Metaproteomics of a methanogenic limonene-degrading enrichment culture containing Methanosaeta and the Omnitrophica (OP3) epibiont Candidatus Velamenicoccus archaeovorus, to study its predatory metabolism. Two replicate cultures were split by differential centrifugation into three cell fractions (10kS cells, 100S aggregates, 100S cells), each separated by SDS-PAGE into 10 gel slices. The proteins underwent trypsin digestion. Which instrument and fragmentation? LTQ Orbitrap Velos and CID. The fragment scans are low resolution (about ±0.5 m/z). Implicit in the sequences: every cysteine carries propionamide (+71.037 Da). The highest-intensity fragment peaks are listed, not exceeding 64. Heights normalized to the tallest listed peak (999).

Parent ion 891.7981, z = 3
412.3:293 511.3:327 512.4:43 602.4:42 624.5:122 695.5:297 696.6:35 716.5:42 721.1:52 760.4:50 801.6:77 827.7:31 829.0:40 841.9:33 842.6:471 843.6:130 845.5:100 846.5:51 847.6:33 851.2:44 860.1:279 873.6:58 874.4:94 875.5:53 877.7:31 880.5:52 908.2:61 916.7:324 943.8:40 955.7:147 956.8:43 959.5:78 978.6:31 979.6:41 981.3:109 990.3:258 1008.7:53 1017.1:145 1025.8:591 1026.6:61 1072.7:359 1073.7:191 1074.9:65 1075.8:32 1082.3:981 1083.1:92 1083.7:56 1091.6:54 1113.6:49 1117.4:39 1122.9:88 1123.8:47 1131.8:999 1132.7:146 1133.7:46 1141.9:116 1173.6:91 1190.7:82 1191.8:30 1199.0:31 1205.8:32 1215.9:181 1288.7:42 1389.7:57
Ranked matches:
- IYDPLNENITDTSNQLFAIVPAPK [almost certain, 99%]
Mods: none | Chemical formula: C121H189N29O39 | Precursor error: +1.0 ppm | Matched intensity: 81% | Bond coverage: 17 of 23 | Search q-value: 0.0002 | Precursor neutral mass: 2672.372 Da | Stretches of unproven order: I1-D3, P4-L5, S13-N14, P21-A22, P23-K24
Peak identities: b20^2 1131.8 | b19^2 1082.3 | b18^2 1025.8 | y8 842.6 | b9 1072.7 | y5 511.3 | b16^2 916.7 | y7 695.5 | y4 412.3 | b15^2 860.1 | b17^2 990.3 | b9 13C 1073.7 | b22^2 1215.9 | y9 955.7 | y8 13C 843.6 | y6 624.5 | y21^2 1141.9 | b17-H2O^2 981.3 | b7 845.5 | b10 1173.6 | b20-H2O^2 1122.9 | b8 959.5 | y15^2 801.6 | b12 1389.7 | y10 1083.7 | b7 13C 846.5 | y9 13C 956.8 | y5 13C 512.4 | b5 602.4 | b11 1288.7 | b6 716.5 | y18^2 979.6 | y7 13C 696.6